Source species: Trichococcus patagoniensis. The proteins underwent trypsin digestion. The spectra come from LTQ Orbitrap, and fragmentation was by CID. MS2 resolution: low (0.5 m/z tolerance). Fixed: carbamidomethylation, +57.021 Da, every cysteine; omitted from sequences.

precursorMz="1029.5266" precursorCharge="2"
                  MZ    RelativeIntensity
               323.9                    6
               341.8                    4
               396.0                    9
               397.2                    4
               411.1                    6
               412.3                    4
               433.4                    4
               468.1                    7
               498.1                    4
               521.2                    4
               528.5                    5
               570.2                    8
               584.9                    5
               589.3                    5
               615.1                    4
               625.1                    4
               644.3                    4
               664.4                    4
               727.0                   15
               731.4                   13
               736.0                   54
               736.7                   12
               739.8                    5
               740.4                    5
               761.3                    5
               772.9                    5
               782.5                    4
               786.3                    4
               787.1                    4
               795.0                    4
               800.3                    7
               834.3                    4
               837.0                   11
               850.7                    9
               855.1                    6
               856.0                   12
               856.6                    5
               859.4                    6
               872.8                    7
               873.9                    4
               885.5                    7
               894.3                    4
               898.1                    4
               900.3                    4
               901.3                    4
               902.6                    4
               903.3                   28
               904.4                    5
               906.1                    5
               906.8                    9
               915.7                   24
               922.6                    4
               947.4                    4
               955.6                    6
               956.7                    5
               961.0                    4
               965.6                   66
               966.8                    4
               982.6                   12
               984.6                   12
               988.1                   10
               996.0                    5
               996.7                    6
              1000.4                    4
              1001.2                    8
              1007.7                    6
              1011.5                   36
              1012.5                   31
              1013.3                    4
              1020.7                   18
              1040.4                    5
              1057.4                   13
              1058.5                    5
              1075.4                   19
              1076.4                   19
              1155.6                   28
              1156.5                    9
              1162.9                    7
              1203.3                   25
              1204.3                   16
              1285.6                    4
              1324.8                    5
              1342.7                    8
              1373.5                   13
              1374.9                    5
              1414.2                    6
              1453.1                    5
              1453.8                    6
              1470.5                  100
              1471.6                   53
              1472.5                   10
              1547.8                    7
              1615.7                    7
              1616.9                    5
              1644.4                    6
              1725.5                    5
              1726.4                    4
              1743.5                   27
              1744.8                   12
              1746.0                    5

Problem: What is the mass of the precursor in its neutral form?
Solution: 2057.039 Da, calculated as (m/z − 1.00728) × 2.

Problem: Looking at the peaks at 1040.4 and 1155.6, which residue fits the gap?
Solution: Peak-to-peak difference 115.2; matches aspartate (D), residue mass 115.0.

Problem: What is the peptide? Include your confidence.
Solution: VEETEPGIKGDTASGGSKPAK (prob. 0.99)

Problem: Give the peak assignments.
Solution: 1470.5 = y16, 736.0 = y16++, 903.3 = y10, 1155.6 = b11, 1743.5 = b18, 1203.3 = y13, 915.7 = y19++, 1075.4 = y12, 1020.7 = p-H2O++, 1204.3 = y13 iso1, 1373.5 = y15, 1057.4 = y12-H2O, 731.4 = y8, 850.7 = y18++, 1156.5 = b11 iso1, 570.2 = b5-H2O or y6-NH3, 1615.7 = b17, 1058.5 = y12-H2O iso1, 904.4 = y10 iso1, 1040.4 = b10, 1725.5 = b18-H2O, 644.3 = y7, 1000.4 = y11-H2O, 1726.4 = b18-H2O iso1

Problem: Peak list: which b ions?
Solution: b10, b11, b17 and b18.